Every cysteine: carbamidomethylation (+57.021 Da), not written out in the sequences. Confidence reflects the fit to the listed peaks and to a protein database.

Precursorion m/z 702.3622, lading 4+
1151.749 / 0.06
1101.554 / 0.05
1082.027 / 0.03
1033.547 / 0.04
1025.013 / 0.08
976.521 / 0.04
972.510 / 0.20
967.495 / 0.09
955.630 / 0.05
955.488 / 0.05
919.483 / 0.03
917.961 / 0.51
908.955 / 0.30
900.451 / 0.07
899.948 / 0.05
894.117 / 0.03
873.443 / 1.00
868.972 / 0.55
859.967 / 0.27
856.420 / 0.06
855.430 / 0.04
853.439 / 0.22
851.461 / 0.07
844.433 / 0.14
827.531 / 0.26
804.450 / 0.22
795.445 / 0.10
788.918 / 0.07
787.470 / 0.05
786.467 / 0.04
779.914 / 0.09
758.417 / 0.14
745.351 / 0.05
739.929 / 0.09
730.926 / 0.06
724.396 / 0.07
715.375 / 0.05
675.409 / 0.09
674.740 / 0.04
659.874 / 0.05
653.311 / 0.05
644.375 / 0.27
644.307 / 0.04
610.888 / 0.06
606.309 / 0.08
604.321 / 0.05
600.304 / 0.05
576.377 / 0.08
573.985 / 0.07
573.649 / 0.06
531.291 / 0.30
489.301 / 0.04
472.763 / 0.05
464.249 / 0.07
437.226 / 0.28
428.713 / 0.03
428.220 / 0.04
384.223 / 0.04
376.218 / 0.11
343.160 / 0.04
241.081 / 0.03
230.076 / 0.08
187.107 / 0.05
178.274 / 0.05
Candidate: KPASFLNDVEEEES[+79.9663]PVKPLKITQK (confidence 99%)
Molecular formula: C122H201N30O43P
Share of listed intensity explained: 78%
Bonds covered: 15 of 23
Neutral mass: 2805.420 Da
Fragment ions: b8 (873.443), y15-H3PO4 2+ (868.972), y15 2+ (917.961), y15-H2O 2+ (908.955), b5 (531.291), b8 2+ (437.226), b6 (644.375), y7 (827.531), y14 2+ (853.439), y14-H3PO4 2+ (804.450), b9 (972.510), b7 (758.417), y14-H2O 2+ (844.433), y3 (376.218), y13-H2O 2+ (779.914), y12-H3PO4 2+ (675.409), y13-H3PO4 2+ (739.929), y16 2+ (967.495), y17 2+ (1025.013), int ND (230.076), y10 2+ (576.377), y13 2+ (788.918), y12 2+ (724.396), b8-NH3 (856.420), y10 (1151.749), y11-H3PO4 2+ (610.888), y8 (955.630), b10 (1101.554), b9-NH3 (955.488), y11 2+ (659.874), b4 (384.223), y4 (489.301), b8-H2O (855.430), int LND (343.160), b8-H2O 2+ (428.220), y18 2+ (1082.027), b8-NH3 2+ (428.713)

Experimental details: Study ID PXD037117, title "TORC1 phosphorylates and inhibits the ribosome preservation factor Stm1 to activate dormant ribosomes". Species listed for the study: Saccharomyces cerevisiae and Homo sapiens. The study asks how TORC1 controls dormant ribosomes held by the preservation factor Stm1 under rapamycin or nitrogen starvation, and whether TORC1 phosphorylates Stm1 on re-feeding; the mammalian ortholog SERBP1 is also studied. Conditions of this sample: extract: phosphopeptides (Fe(III)-IMAC enrichment). The spectra were recorded on Orbitrap Fusion Lumos.